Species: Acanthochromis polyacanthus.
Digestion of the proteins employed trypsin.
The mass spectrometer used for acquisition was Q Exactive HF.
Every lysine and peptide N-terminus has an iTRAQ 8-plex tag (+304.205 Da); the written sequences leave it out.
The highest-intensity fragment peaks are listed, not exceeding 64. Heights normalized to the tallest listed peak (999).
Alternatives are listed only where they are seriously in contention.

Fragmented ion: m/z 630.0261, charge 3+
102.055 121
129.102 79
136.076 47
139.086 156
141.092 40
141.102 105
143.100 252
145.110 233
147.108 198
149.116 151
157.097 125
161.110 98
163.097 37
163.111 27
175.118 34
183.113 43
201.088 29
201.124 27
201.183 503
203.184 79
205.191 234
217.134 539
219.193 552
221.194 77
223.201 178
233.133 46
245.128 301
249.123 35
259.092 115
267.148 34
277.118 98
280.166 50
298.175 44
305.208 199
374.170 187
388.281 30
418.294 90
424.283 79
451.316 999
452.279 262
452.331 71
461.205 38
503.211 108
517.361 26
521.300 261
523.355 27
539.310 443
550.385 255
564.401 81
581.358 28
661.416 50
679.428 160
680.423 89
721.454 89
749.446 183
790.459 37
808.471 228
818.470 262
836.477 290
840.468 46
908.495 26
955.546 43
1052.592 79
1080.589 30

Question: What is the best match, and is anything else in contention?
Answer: FSPLSPFEEVK
Confidence: high, 99%

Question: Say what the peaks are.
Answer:
ion	m/z
Imm-E	102.055
internal-SPL-H2O	280.166
internal-SPL	298.175
internal-PFE	374.170
a1+	424.283
y1+	451.316
b1+	452.279
internal-PFEE	503.211
b2-H2O+	521.300
b2+	539.310
y2+	550.385
y3-H2O+	661.416
y3+	679.428
a4+	721.454
b4+	749.446
y4-H2O+	790.459
y4+	808.471
b5-H2O+	818.470
b5+	836.477
y5+	955.546
y6+	1052.592
b7+	1080.589